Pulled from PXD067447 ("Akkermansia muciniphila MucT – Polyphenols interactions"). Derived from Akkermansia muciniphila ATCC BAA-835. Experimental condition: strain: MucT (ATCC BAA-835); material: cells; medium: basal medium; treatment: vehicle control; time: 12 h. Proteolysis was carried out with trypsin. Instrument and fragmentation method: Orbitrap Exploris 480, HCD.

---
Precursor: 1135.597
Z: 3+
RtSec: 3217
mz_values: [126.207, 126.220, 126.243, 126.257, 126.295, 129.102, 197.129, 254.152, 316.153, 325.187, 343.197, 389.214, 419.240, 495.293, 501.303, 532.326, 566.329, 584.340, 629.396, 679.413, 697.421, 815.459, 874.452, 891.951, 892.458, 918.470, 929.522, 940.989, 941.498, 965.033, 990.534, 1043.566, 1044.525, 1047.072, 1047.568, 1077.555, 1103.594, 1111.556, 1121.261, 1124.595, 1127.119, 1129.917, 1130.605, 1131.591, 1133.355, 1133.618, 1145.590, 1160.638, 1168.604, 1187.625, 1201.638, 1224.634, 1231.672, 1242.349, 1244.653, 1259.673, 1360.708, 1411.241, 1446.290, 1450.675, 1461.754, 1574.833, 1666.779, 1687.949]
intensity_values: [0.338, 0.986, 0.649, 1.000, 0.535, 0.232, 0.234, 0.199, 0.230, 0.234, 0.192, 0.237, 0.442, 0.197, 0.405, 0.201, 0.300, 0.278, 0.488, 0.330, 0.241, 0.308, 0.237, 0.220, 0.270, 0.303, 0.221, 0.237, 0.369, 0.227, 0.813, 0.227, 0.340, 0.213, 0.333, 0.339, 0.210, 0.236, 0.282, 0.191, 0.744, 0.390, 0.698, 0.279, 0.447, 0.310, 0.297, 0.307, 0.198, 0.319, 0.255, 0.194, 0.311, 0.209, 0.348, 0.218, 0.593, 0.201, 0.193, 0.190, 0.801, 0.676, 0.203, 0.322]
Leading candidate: AGRTETYILPSWICRELVEGVLPQVQQYR
Conf.: weak, 60%
Other contenders: anything else - weak, 40%
Precursor neutral mass: 3403.769 Da
Assignments: b26-NH3++ 1461.754, parent-NH3+++ 1129.917, b21++ 1187.625, y7 918.470, b8 892.458, b15++ 874.452